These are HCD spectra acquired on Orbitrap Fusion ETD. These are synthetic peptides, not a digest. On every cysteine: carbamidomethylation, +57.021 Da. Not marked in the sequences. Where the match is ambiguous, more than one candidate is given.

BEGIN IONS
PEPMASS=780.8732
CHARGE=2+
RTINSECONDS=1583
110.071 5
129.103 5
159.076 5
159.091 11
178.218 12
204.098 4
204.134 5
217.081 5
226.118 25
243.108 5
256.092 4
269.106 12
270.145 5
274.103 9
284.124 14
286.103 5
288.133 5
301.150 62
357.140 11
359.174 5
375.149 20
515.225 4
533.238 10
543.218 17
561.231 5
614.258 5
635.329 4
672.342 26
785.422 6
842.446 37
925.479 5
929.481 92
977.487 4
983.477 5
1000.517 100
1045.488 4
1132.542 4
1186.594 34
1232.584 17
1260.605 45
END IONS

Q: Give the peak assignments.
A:
| m/z | ion |
|---|---|
| 204.098 | y2 +QG |
| 301.150 | y3 +P |
| 672.342 | y6 +RSQ |
| 785.422 | y7 +I |
| 842.446 | y8 +G |
| 929.481 | y9 +S |
| 1000.517 | y10 +A |
| 1186.594 | y11 +W |
| 159.076 | b2 +AS |
| 274.103 | b3 +D |
| 375.149 | b4 +T |
| 561.231 | b5 +W |
| 1132.542 | b11 |
| 1260.605 | b12 +Q |
| 284.124 | y3-NH3 |
| 256.092 | b3-H2O |
| 357.140 | b4-H2O |
| 543.218 | b5-H2O |
| 614.258 | b6-H2O |
| 533.238 | a5 |
| 1232.584 | a12 |
| 217.081 | internal-DT |
| 226.118 | internal-QP |
| 288.133 | internal-TW |
| 359.174 | internal-TWA |
| 159.091 | W immonium |

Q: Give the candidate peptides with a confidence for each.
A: ASDTWASGIRSQPQG
Posterior probability: 0.99